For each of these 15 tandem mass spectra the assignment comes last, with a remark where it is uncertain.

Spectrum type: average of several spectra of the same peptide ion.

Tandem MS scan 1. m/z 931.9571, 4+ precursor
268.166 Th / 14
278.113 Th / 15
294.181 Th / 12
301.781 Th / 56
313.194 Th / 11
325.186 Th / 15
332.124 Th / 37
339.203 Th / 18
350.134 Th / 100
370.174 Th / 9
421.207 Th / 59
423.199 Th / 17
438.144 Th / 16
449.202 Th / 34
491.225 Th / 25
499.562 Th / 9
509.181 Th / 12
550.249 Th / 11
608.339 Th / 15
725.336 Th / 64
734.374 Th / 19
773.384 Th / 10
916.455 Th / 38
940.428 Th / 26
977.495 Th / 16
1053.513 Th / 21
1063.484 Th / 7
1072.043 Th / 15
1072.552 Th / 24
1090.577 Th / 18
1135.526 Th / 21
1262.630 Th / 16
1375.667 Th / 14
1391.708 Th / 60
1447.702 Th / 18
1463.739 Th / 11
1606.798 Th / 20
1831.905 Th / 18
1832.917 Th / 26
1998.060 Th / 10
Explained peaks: y4 491.225, y6 725.336, y8 940.428, y9 1053.513, y12 1391.708, y15 1606.798, y17 1831.905, y17²⁺ 916.455, y20²⁺ 1072.043, b3 350.134, b4 449.202, b7 773.384, b3-H2O 332.124, a4 421.207, YN internal 278.113, PNL internal 325.186, PLQ internal 339.203, PQGS internal 370.174, C(cam)YN internal 438.144, C(cam)YNA internal 509.181, y20²⁺ M+1 1072.552, y17 M+1 1832.917
Call: FSDVPNLTSLC(cam)YNAPLTPQGSAPLQLSQPHHTAY [good]
Explained intensity: 69%; Order not fixed by the main ion series: F1-D3, P5-L7, T8-A14, P15-T17, P18-Q19, G20-A22, P23-Q25, S27-Q28, P29-H30, H31-Y34

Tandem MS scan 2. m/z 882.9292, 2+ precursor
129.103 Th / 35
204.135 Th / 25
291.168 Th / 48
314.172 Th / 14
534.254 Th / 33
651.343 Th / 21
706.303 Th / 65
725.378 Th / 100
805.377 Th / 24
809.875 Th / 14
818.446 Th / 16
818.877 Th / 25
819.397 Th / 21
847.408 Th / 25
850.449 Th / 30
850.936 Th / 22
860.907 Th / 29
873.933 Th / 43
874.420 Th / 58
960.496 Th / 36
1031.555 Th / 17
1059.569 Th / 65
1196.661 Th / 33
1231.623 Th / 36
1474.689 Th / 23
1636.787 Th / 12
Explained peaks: y2 204.135, y3 291.168, y5 534.254, y7 706.303, y8 805.377, y10 1031.555, y12²⁺ 651.343, b7 847.408, b8 960.496, b9 1059.569, b11 1231.623, b13 1474.689, b15²⁺ 809.875, y1-H2O 129.103, p-H2O²⁺ 873.933, p-NH3²⁺ 874.420
Call: FSNDRNILVGDNESGK [firm]
Explained intensity: 65%; Order not fixed by the main ion series: F1-D4, R5-N6, G10-D11, N12-E13

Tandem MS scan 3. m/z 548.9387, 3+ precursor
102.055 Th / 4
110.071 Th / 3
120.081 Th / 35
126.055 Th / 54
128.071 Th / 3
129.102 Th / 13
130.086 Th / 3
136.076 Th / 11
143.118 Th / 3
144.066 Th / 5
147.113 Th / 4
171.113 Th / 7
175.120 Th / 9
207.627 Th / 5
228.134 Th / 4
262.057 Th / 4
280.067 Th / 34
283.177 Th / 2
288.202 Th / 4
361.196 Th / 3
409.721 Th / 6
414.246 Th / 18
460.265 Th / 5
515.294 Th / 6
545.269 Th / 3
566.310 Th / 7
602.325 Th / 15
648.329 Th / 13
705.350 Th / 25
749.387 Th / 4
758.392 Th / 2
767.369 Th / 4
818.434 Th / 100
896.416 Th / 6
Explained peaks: y1 175.120, y4 414.246, y4²⁺ 207.627, y5 515.294, y6 602.325, y7 749.387, b7 767.369, b8 896.416, imm E 102.055, imm F 120.081
Call: FAKSAFDEFSTPAAR [good]
Explained intensity: 25%; Order not fixed by the main ion series: F1-D7, P12-A14

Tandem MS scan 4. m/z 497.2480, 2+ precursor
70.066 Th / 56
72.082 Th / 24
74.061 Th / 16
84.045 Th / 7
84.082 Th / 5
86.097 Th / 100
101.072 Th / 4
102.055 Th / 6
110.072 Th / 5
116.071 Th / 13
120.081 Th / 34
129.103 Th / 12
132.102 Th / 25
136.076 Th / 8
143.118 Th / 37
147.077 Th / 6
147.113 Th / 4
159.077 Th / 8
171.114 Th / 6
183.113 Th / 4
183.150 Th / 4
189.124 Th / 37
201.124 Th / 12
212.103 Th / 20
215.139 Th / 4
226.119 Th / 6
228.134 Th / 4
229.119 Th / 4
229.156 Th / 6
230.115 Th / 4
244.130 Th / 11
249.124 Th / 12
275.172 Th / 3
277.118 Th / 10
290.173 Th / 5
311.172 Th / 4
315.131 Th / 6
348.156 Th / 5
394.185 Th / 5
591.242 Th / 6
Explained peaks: y1 132.102, y2 189.124, y3 290.173, b2 277.118, b3 348.156, b5 591.242, y2-H2O 171.114, a2 249.124, TG internal 159.077, LT internal 215.139, NL internal 228.134, AEN internal 315.131, imm T 74.061, imm E-H2O 84.045, imm L/I 86.097, imm E 102.055, imm F 120.081
Call: FEAENLTGI [firm]
Explained intensity: 53%; Order not fixed by the main ion series: F1-E2, E4-N5

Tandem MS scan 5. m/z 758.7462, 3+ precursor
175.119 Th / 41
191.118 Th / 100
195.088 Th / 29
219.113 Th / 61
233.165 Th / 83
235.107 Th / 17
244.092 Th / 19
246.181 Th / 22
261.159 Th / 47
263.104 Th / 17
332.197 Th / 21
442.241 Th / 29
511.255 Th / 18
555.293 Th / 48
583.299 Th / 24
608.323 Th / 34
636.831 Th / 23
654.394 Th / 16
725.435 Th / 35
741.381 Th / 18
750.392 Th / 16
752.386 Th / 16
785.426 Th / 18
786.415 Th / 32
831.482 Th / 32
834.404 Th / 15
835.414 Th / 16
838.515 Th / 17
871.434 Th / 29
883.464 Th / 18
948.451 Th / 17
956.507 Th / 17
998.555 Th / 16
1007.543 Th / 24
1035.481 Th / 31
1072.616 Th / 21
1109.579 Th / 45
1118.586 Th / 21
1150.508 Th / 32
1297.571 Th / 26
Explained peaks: y4 442.241, y6 654.394, y7 725.435, y8 838.515, y10 1072.616, y19²⁺ 1007.543, b2 261.159, b3 332.197, a2 233.165
Call: FLAATNNKENVSFIALVHSAK [good]
Explained intensity: 25%; Order not fixed by the main ion series: F1-L2, A4-V11, S12-F13, L16-V17, H18-K21

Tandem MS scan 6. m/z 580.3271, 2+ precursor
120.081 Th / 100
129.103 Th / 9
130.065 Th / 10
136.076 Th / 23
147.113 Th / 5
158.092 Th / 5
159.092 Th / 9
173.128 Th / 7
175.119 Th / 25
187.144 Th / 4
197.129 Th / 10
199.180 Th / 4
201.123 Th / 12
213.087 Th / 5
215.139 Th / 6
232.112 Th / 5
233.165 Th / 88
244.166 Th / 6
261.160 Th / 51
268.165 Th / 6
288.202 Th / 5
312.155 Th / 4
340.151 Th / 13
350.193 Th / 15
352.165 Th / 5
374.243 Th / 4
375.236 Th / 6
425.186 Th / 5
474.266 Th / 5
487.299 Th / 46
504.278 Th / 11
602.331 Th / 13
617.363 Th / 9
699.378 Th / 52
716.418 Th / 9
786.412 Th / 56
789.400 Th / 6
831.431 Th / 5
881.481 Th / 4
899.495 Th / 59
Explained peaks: y1 175.119, y2 288.202, y4 487.299, y5 602.331, y6 699.378, y6²⁺ 350.193, y7 786.412, y8 899.495, b2 261.160, b3 374.243, y1-NH3 158.092, y8-H2O 881.481, a2 233.165, LS-CO internal 173.128, LS internal 201.123, PD internal 213.087, imm F 120.081
Call: FLLSPDAQLR [firm]
Explained intensity: 76%; Order not fixed by the main ion series: F1-L2, A7-Q8

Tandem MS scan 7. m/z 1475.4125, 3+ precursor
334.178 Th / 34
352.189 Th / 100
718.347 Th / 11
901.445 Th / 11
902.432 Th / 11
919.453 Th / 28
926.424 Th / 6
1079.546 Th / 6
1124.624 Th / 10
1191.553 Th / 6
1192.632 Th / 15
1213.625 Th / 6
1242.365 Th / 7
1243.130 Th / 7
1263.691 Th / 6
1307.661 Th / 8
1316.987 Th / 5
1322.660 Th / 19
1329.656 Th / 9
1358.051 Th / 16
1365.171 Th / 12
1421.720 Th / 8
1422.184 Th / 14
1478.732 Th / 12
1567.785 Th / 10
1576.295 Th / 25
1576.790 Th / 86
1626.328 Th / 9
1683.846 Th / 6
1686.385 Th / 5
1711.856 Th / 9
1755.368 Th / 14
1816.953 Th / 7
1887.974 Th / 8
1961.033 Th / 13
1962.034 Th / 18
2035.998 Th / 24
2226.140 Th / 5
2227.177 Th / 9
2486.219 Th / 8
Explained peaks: y6 718.347, y9 1079.546, y10 1192.632, y11 1307.661, y17 1961.033, y19 2226.140, y17 M+1 1962.034, y19 M+1 2227.177
Call: GAARLATEFSGNVPVLNAGDGSNQHPTQTLLDLFTIQETQGR [tentative]

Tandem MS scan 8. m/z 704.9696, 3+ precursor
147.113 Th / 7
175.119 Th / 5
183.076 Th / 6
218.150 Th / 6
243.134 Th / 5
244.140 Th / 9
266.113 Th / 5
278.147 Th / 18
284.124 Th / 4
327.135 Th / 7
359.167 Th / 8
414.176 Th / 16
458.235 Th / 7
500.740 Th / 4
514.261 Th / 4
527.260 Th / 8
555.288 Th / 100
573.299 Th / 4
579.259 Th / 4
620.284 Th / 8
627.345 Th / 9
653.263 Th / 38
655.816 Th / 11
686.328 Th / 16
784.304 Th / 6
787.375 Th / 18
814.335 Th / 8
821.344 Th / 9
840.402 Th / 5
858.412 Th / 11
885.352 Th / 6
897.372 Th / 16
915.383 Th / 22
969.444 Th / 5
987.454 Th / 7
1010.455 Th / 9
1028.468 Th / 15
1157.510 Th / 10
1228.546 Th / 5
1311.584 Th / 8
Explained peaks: y1 175.119, y5 653.263, y5²⁺ 327.135, y6 784.304, y7 885.352, b3 414.176, b4 527.260, b7 814.335, b8 915.383, b9 1028.468, b10 1157.510, b10²⁺ 579.259, b11 1228.546, y2-H3PO4 244.140, y3-H3PO4 359.167, y4-H3PO4 458.235, y5-H3PO4 555.288, y5-H3PO4²⁺ 278.147, y6-H3PO4 686.328, y7-H3PO4 787.375, y8-H3PO4 858.412, y9-H3PO4 987.454, b8-H2O 897.372, b9-H2O 1010.455, b12-H2O 1311.584, LE internal 243.134
Call: FEHIGDDTLEATMPVDS(ph)R [firm]
Explained intensity: 81%; Order not fixed by the main ion series: F1-H3, G5-D7, P14-S17

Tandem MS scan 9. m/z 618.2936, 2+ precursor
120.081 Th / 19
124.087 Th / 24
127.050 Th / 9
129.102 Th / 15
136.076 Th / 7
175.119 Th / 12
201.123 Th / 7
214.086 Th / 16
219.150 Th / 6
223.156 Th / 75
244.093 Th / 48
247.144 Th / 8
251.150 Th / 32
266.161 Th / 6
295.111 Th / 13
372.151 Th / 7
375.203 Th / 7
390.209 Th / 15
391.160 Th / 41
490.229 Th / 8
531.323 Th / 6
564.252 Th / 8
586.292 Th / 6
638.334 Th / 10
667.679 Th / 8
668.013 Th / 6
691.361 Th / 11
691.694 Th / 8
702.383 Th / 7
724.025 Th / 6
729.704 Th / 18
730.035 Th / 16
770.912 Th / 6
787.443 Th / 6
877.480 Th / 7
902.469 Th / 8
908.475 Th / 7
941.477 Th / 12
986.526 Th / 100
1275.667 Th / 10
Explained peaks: y8 941.477, b2 295.111, y1-H2O 129.102, y8-CH4SO 877.480, p-CH4SO²⁺ 586.292, imm F 120.081, imm Y 136.076
Call: FM(ox)VM(ox)QVTGYK [tentative]

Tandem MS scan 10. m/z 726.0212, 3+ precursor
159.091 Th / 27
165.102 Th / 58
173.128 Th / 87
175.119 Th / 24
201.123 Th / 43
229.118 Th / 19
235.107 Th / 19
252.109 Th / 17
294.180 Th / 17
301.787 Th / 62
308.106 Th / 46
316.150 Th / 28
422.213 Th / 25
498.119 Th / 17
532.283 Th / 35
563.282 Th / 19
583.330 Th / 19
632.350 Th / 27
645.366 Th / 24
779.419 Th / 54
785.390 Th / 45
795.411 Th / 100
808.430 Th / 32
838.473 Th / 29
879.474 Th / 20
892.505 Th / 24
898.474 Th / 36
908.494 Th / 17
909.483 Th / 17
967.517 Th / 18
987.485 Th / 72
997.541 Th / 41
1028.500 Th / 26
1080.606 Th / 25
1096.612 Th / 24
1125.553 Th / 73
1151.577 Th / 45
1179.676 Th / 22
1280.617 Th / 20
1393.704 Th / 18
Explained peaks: y1 175.119, y5 583.330, y7 795.411, y8 908.494, y11 1151.577, y12 1280.617, y13 1393.704, b2 308.106, y8 M+1 909.483
Call: FC(cam)YGVGVLEGGELPDTHLGR [good]
Explained intensity: 22%; Order not fixed by the main ion series: F1-C2, Y3-V7, G10-E12, P14-D15, T16-G19

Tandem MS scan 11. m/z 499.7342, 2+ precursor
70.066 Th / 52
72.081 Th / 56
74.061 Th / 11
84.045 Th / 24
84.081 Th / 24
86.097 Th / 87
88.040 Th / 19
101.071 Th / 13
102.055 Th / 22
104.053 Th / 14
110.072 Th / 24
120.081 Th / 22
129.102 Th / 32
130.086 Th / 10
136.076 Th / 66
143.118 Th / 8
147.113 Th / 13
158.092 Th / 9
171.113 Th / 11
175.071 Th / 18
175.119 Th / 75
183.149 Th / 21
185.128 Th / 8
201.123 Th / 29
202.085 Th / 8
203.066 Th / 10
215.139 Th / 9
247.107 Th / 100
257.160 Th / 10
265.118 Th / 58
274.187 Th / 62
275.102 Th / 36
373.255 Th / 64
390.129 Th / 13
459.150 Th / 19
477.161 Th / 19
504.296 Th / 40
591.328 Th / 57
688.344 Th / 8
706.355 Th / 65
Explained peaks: y1 175.119, y2 274.187, y3 373.255, y4 504.296, y5 591.328, y6 706.355, y1-NH3 158.092, y2-NH3 257.160, y6-H2O 688.344, b2-H2O 275.102, b3-H2O 390.129, b4-H2O 477.161, a1 102.055, a2 265.118, DS-CO internal 175.071, DS internal 203.066, imm V 72.081, imm E-H2O 84.045, imm D 88.040, imm M 104.053, imm Y 136.076
Call: EYDSMVVR [firm]
Explained intensity: 60%; Order not fixed by the main ion series: E1-Y2

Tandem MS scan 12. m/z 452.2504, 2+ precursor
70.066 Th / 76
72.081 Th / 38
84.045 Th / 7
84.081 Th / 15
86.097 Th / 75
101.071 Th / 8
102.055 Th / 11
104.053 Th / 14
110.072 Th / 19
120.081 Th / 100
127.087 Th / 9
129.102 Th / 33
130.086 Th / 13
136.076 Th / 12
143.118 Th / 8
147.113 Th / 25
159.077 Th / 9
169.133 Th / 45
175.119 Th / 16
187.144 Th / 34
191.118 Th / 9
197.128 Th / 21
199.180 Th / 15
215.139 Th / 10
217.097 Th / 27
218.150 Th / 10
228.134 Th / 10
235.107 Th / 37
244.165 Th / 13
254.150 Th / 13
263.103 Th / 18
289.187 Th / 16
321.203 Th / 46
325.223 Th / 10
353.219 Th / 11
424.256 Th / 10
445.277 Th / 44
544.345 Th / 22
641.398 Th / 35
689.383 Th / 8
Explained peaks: y1 147.113, y2 218.150, y3 289.187, y5 445.277, y6 544.345, y7 641.398, y7²⁺ 321.203, b2 263.103, y1-H2O 129.102, y1-NH3 130.086, a2 235.107, PV-CO internal 169.133, PV internal 197.128, GVA internal 228.134, PVG internal 254.150, PVGV internal 353.219, PVGVA internal 424.256, imm P 70.066, imm V 72.081, imm K-NH3 84.081, imm F 120.081
Call: FDPVGVAAK [firm]
Explained intensity: 67%; Order not fixed by the main ion series: F1-D2, G5-V6

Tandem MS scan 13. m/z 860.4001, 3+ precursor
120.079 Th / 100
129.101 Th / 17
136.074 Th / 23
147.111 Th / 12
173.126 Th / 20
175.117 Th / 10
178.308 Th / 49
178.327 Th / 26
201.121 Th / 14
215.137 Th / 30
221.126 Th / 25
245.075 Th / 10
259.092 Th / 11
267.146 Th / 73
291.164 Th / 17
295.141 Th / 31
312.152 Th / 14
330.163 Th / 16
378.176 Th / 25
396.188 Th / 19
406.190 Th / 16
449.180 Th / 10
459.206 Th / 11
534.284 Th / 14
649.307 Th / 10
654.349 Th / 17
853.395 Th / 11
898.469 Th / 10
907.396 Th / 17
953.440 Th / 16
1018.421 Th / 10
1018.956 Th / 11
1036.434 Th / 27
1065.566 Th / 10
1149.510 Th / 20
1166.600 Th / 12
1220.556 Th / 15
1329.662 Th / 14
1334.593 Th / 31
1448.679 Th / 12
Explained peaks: y1 147.111, y3 291.164, y4 406.190, y5 534.284, y6 649.307, y8 907.396, y9 1036.434, y10 1149.510, y11 1220.556, y12 1334.593, y15²⁺ 853.395, y17²⁺ 953.440, y18²⁺ 1018.956, b2 295.141, b3 396.188, y1-H2O 129.101, y9-H2O 1018.421, b3-H2O 378.176, a2 267.146, SI-CO internal 173.126, SI internal 201.121, ED internal 245.075, EE internal 259.092, SIE-H2O internal 312.152, SIE internal 330.163, SIEE internal 459.206, imm F 120.079
Call: FFTFMSIEEINALEEEDKN(deam)SGK [firm]
Explained intensity: 70%; Order not fixed by the main ion series: S6-I7, E8-I10, S20-G21

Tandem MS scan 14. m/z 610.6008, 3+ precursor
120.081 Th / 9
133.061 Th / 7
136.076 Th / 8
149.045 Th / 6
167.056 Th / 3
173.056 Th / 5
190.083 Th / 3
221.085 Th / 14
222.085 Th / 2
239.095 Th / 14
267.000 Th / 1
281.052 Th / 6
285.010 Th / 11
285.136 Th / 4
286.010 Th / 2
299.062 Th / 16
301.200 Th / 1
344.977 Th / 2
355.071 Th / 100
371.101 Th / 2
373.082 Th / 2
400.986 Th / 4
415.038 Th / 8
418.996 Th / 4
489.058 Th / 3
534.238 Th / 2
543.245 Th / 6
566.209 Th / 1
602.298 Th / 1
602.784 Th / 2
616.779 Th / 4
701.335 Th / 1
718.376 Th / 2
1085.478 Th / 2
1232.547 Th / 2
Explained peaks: y1 133.061, y2 190.083, b2 285.136, b9 1085.478, b9²⁺ 543.245, b10 1232.547, b10²⁺ 616.779, y2-NH3 173.056, b9-H2O²⁺ 534.238, imm F 120.081, imm Y 136.076
Call: FHVFHDSTNFYGSTGN [good]
Explained intensity: 20%; Order not fixed by the main ion series: F1-H2, V3-N9, Y11-T14

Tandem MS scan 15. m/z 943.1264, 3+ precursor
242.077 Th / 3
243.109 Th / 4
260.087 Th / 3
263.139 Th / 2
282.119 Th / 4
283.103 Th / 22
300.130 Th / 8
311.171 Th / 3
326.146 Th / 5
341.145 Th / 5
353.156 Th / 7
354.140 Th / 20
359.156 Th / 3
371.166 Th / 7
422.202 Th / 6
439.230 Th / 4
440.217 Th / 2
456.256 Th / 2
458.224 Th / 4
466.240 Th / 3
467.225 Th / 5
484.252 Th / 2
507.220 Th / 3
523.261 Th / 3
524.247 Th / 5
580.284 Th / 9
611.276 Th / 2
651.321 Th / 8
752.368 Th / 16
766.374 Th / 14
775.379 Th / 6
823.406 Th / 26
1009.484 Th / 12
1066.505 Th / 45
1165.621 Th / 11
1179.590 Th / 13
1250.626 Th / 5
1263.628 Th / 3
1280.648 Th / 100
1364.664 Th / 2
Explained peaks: y4 466.240, y5 523.261, y6 580.284, y7 651.321, y8 752.368, y9 823.406, y10 1009.484, y11 1066.505, y12 1179.590, y13 1250.626
Call: FN(deam)N(deam)TIVTITDRQGN(deam)ALGWATAGGSGFR [fair]; else FN(deam)N(deam)TIVTITDR(cit)QGNALGWATAGGSGFR [speculative]

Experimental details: Sampled organism(s): Escherichia coli. The peptide ions were fragmented by HCD.